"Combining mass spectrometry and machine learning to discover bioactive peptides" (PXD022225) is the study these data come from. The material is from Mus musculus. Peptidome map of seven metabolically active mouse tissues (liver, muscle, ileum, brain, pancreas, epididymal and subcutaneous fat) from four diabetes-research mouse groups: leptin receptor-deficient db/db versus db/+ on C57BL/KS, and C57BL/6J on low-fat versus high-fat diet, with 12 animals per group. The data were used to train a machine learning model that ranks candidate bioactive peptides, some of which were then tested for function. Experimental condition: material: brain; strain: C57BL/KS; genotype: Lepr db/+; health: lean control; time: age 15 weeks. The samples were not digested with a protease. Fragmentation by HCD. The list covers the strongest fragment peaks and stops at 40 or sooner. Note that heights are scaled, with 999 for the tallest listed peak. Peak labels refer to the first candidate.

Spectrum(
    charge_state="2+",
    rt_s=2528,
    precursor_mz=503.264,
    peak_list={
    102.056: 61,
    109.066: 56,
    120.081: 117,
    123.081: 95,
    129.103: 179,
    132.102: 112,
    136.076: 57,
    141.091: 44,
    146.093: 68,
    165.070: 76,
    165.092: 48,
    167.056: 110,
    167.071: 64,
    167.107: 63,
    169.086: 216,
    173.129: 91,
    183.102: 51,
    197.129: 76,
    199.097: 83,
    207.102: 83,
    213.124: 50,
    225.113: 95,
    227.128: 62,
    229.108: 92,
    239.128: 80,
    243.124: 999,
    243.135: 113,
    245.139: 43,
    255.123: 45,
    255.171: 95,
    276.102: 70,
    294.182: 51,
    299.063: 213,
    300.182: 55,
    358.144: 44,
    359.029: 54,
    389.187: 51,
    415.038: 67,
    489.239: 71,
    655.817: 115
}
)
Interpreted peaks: E immonium = 102.06, y1 = 132.10, y2-H2O = 243.14, b2 = 276.10, b3 = 389.19, y4 = 489.24
Possible sequences:
1. M[Oxidation]QLKPMEI (confidence 0.90)
PTMs: oxidation on M1 | Chemical formula: C43H76N10O13S2 | Share of listed intensity explained: 11% | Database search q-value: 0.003 | Measured neutral mass: 1004.513 Da